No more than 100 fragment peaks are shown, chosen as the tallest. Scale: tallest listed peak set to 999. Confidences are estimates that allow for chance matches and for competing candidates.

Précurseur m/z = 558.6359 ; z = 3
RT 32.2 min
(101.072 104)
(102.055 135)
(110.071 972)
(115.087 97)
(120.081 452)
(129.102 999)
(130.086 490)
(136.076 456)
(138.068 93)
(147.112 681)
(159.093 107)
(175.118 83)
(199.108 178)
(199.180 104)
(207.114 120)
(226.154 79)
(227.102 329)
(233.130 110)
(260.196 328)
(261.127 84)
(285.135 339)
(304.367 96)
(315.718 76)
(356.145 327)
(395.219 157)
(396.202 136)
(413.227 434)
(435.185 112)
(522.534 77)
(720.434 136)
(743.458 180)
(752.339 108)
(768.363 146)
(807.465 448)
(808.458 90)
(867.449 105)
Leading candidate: KFHPEEVSSM[Oxidation]ILLK - 90%
Modified residues: oxidation on M10
Precursor mass error: +0.0 ppm
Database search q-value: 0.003
Measured neutral mass: 1672.886 Da
Stretches of unproven order: K1-H3, P4-E6, S9-L12
Fragment ions: 102.06 = imm(E), 110.07 = imm(H), 120.08 = imm(F), 129.10 = y1-H2O, 130.09 = y1-NH3, 147.11 = y1, 199.11 = int. PE-CO, 207.11 = b3++, 227.10 = int. PE, 233.13 = int. M[Oxidation]I-CO, 260.20 = y2, 261.13 = int. M[Oxidation]I, 285.14 = int. FH, 356.15 = int. PEE, 395.22 = b3-H2O, 396.20 = b3-NH3, 413.23 = b3, 720.43 = y6, 743.46 = y7-CH4SO, 768.36 = b6, 807.47 = y7, 867.45 = b7

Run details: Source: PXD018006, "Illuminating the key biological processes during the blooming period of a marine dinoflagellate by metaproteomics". Taxon: Prorocentrum donghaiense. Trypsin digestion, Strata-X C18 desalting, high-pH reversed-phase fractionation into 10 fractions, each analysed twice by nano-LC-MS/MS on a Q Exactive HF, data-dependent top-30 acquisition, label-free. The sample: material: cells (field phytoplankton); setting: coastal sea, dinoflagellate bloom area; extract: tryptic peptides, high-pH reversed-phase fraction. The protease used was trypsin. Spectra were recorded on Q Exactive HF using HCD fragmentation.